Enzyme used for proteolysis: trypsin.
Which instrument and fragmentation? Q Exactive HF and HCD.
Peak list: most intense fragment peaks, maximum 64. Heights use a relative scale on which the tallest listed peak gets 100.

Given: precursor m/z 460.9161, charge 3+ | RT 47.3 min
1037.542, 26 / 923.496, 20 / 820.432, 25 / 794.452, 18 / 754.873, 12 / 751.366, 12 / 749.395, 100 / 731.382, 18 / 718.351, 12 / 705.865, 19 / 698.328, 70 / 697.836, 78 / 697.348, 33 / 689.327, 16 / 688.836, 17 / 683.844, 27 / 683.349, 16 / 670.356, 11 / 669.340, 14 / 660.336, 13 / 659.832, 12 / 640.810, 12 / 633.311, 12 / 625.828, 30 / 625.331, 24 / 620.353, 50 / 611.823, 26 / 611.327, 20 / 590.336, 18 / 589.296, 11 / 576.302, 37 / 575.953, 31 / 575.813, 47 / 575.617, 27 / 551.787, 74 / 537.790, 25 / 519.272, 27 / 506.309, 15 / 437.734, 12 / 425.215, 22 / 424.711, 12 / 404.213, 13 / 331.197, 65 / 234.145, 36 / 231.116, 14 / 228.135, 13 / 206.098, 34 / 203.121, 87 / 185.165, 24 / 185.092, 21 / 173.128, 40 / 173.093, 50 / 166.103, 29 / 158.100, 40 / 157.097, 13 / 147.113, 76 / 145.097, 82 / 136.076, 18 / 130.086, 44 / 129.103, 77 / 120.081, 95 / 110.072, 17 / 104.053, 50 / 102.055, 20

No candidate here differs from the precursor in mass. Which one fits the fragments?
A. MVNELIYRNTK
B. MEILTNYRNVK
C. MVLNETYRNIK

Answer C: MVLNETYRNIK. b and y ions matched: 4 for A, 1 for B and 7 for C.

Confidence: 99%
Annotation:
  102.055 imm E
  104.053 imm M
  129.103 y1-H2O
  130.086 y1-NH3
  136.076 imm Y
  147.113 y1
  203.121 a2
  231.116 b2
  519.272 y8++
  575.813 y9++
  794.452 y6
  923.496 y7
  1037.542 y8